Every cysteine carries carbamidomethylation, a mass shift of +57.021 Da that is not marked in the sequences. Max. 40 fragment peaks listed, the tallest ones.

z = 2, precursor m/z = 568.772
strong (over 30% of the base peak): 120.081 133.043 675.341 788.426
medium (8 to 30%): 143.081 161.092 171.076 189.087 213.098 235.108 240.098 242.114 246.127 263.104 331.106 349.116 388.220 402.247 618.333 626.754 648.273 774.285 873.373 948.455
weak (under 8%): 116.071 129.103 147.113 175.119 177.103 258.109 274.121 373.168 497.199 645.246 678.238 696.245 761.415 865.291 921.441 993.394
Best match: STCIGTDLNR, confident, 99%
Theoretical neutral mass: 1135.5292 Da; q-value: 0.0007; Protein: Mast cell carboxypeptidase A (Cpa3, P21961); Taxon: Rattus norvegicus; Measured neutral mass: 1135.529 Da; Specificity: one end was not made by the enzyme
Explained peaks: imm(C(cam)) at 133.043, a2 at 161.092, b2-H2O at 171.076, y1 at 175.119, b2 at 189.087, internal CI-CO at 246.127, internal CI at 274.121, b3-H2O at 331.106, b3 at 349.116, y3 at 402.247, y6 at 675.341, y7 at 788.426, y8 at 948.455

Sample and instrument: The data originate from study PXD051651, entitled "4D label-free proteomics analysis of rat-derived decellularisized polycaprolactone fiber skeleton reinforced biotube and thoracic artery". The sample was obtained from Rattus norvegicus. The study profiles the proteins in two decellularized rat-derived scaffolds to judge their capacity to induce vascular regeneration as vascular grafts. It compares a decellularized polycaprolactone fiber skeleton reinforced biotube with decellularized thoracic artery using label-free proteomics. Recorded for this sample: material: decellularized polycaprolactone fiber reinforced biotube. The protease used was trypsin. Which instrument and fragmentation? Orbitrap Fusion and HCD.